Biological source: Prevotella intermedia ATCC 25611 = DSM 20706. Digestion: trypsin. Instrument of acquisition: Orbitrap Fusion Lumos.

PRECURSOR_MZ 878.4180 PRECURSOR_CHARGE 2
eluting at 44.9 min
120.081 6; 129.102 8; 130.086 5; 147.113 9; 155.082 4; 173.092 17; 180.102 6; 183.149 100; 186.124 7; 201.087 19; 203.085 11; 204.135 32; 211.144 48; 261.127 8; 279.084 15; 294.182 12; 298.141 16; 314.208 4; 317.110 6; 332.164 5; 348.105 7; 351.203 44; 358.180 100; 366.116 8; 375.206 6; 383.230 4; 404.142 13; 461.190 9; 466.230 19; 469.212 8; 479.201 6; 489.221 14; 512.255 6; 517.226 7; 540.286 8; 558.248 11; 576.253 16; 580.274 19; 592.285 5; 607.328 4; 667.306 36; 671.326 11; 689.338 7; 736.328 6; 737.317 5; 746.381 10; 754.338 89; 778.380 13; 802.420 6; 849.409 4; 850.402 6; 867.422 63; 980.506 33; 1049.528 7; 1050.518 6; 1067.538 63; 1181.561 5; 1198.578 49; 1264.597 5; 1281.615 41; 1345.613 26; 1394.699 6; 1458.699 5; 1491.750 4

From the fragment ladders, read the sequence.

The neutral mass calculated from the precursor m/z 878.4180 and charge 2+ is 1754.821 Da.

The y-ion series, read from the C-terminus, with a start of 19.018 (water plus a proton):
y1 147.113: +128.095 = K
y2 204.135: +57.022 = G
y3 351.203: +147.068 = F
y4 466.230: +115.027 = D
y5 580.274: +114.044 = N
y6 667.306: +87.032 = S
y7 754.338: +87.032 = S
y8 867.422: +113.084 = L/I
y9 980.506: +113.084 = L/I
y10 1067.538: +87.032 = S
y11 1198.578: +131.040 = M
y12 1345.613: +147.035 = M(+15.99)
y13 1458.699: +113.086 = L/I
Last y -> MH+ (whole peptide): 297.13 = a gap, not read here

From the N-terminus, the b series, with one proton (1.007) as its origin:
b2 201.087: +200.080 = possibly A + E (order not shown)
b3 298.141: +97.054 = P

Reading, N- to C-terminus: {200.080}PLM[Oxidation]MSLLSSNDFGK (unresolved stretches are given as masses). Read L as L or I.

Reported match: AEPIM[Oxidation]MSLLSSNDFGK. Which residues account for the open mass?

200.080 Da is AE, whose residues add up to 200.080.
Its calculated mass is 1754.822 Da, and the precursor gives 1754.821.

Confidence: 0.98
Assigned peaks: y1 (147.11), y2 (204.14), y3 (351.20), y4 (466.23), y5 (580.27), y6 (667.31), y7 (754.34), y8 (867.42), y9 (980.51), y10 (1067.54), y11 (1198.58), y12 (1345.61), y13 (1458.70), y14^2+ (778.38), b2 (201.09), b3 (298.14), y1-H2O (129.10), y1-NH3 (130.09), y2-H2O (186.12), y7-H2O (736.33), y7-NH3 (737.32), y8-H2O (849.41), y8-NH3 (850.40), y10-H2O (1049.53), y10-NH3 (1050.52), y11-NH3 (1181.56), y12-CH4SO (1281.62), y13-CH4SO (1394.70), y14-CH4SO (1491.75), y14-CH4SO^2+ (746.38), a2 (173.09), internal-PI-CO (183.15), internal-PI (211.14), internal-IM[Oxidation] (261.13), internal-M[Oxidation]M (279.08), internal-SLL (314.21), internal-SND (317.11), internal-MSL (332.16), internal-M[Oxidation]MS-H2O (348.11), internal-PIM[Oxidation] (358.18), internal-M[Oxidation]MS (366.12), internal-SSND (404.14), internal-IM[Oxidation]MS (479.20), internal-PIM[Oxidation]M (489.22), internal-PIM[Oxidation]MS (576.25), internal-PIM[Oxidation]MSL (689.34), imm(F) (120.08)